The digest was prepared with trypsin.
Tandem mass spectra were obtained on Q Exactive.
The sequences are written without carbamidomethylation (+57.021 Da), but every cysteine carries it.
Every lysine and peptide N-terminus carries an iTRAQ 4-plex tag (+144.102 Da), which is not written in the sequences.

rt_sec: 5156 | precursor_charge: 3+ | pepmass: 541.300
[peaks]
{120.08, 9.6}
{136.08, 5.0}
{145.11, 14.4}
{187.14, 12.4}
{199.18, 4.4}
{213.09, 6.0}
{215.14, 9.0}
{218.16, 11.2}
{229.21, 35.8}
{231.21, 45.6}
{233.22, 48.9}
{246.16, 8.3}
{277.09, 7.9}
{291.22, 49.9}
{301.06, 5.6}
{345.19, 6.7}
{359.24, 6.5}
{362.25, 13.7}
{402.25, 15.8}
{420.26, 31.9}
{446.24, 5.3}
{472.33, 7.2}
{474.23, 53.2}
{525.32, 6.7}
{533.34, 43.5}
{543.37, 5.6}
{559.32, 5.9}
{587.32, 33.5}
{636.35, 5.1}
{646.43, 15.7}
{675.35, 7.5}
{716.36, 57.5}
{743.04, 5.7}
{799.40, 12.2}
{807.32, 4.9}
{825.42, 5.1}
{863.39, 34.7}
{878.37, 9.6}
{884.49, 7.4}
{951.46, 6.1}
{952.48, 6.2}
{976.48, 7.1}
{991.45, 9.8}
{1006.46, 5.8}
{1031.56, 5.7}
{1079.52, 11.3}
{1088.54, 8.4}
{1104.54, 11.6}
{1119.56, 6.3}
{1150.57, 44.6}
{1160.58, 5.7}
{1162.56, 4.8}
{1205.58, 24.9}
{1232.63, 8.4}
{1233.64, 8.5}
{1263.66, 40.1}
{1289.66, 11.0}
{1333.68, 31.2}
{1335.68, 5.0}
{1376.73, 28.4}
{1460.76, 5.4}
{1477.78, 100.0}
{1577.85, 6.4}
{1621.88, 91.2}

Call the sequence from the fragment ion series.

Neutral precursor mass: 1620.878 Da, from m/z 541.300 at charge 3+.

Stepping through the y ions from the C-terminus, beginning from water plus a proton (19.018):
y1 291.22: +272.20 = K(+144.10)
y2 420.26: +129.04 = E
y3 533.34: +113.08 = L/I
y4 646.43: +113.09 = L/I
Whole peptide (MH+) minus the last y ion: 975.46 = an unread stretch

The b series is read from the N-terminus and starts from a proton (1.007):
b2 345.19: +344.18 = a gap, perhaps A + E, after taking off the terminal +144.10
b3 474.23: +129.04 = E
b4 587.32: +113.09 = L/I
b5 716.36: +129.04 = E
b6 863.39: +147.03 = M(+15.99)
b7 976.48: +113.09 = L/I

Together the steps give [344.18 Da]ELEM(+15.99)LLLEK, with each open stretch written as its mass. Each L may be isoleucine.

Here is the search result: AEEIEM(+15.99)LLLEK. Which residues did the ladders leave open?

(+144.10)-AE accounts for the 344.18 gap (calc. 344.182).
Total: 1620.889 Da calculated, 1620.878 Da from the precursor.

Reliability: fairly high, 90%
Peak assignments:
716.36: b5
474.23: b3
291.22: y1
533.34: y3
863.39: b6
587.32: b4
420.26: y2
402.25: y2-18
646.43: y4
145.11: whole tag
799.40: b6-64
976.48: b7
345.19: b2
559.32: a4
446.24: a3